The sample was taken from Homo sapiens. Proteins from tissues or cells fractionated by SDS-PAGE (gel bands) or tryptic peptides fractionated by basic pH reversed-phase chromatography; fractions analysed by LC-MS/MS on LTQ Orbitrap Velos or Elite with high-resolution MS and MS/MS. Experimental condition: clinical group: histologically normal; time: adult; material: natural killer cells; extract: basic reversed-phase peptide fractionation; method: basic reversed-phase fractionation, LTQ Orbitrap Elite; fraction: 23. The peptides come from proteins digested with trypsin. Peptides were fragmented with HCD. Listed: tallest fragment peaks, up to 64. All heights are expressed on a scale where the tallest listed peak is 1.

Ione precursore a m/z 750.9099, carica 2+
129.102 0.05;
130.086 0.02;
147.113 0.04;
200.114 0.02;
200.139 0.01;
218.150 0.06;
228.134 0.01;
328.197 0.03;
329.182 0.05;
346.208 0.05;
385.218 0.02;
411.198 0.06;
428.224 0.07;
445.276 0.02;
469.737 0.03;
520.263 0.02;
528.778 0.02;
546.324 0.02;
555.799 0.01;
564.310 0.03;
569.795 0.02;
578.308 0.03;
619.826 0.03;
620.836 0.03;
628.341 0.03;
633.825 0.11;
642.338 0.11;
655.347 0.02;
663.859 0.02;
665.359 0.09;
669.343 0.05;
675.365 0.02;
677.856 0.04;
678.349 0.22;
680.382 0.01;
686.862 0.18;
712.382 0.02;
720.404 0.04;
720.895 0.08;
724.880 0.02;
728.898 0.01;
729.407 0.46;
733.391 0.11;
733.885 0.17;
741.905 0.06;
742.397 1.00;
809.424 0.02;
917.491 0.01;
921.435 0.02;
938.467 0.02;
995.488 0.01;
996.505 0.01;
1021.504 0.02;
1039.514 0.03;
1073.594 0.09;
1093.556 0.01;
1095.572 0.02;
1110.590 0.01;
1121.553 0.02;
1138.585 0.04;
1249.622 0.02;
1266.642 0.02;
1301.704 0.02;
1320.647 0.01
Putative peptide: [+43.0058]-RLDRLEETVQAK (confident)
Molecular formula: C62H109N21O22 | Theoretical neutral mass: 1499.8056 Da | Mass error: -0.2 ppm | Explained intensity: 57% | Cleavages seen: 9 of 11 | Protein match: Coronin-1A (CORO1A, P31146) | Taxon: Homo sapiens | Neutral mass: 1499.805 Da
Peaks accounted for: 129.102: y1-H2O | 130.086: y1-NH3 | 147.113: y1 | 200.114: b1 | 200.139: y2-H2O | 218.150: y2 | 228.134: int(VQ) | 328.197: y3-H2O | 329.182: y3-NH3 | 346.208: y3 | 385.218: int(LDR) | 411.198: b3-NH3 | 428.224: b3 | 445.276: y4 | 469.737: b7-NH3 2+ | 520.263: b8-NH3 2+ | 528.778: b8 2+ | 546.324: y5 | 569.795: b9-NH3 2+ | 578.308: b9 2+ | 633.825: b10-NH3 2+ | 642.338: b10 2+ | 669.343: b11-NH3 2+ | 675.365: y6 | 677.856: b11 2+ | 680.382: b5-NH3 | 741.905: prec-H2O 2+ | 742.397: prec-NH3 2+ | 809.424: b6-NH3 | 917.491: y8 | 938.467: b7-NH3 | 1039.514: b8-NH3 | 1073.594: y9 | 1138.585: b9-NH3 | 1266.642: b10-NH3 | 1301.704: y11